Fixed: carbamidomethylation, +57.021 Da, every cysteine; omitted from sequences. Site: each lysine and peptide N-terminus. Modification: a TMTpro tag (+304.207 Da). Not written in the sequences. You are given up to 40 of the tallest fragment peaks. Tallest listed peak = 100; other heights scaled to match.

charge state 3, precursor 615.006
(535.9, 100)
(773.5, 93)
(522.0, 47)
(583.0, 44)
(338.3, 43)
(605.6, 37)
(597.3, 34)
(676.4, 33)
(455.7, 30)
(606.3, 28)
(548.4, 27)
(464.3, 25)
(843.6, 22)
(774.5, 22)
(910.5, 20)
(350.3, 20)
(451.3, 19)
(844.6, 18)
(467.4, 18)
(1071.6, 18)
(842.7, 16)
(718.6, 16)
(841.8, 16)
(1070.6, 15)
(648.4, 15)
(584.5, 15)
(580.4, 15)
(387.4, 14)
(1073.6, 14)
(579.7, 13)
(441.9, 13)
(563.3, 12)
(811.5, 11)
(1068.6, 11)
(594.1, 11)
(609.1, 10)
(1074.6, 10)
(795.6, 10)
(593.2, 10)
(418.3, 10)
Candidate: EELPHCPAGPK
P(correct): 99%
Mods: only the fixed ones
Formula: C69[13C]14H133N17[15N]4O23S
Intensity explained: 50%
Bond coverage: 6 of 10
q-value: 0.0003
Protein: E3 ubiquitin-protein ligase MYCBP2 (MYCBP2, O75592)
Position in protein: 4633-4643
Protein's organism: Homo sapiens
Fragment ions: 535.9 y7^2 or b6^2; 773.5 y5; 605.6 y3; 676.4 b3 or y4; 455.7 b5^2; 548.4 y2; 774.5 y5 13C; 910.5 b5; 451.3 y1; 467.4 y6^2; 1070.6 y7 or b6; 648.4 a3 or b9^2; 584.5 y8^2 or b7^2; 387.4 y5^2; 563.3 b2; 609.1 prec-H2O^3

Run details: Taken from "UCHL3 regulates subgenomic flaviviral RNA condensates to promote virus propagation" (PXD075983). In terms of species, the sample is from Homo sapiens. The sample: strain: HEK293; material: streptavidin pulldown of cell lysate; extract: biotinylated proteins (BASU proximity labelling, streptavidin enrichment); mixed conditions: ZIKV sfRNA-BoxB or control RNA motif, Zika virus or mock infection. Protease for the digest: trypsin. Instrument: Q Exactive HF (fragmentation by CID). Fragment m/z values are accurate only to about 0.5.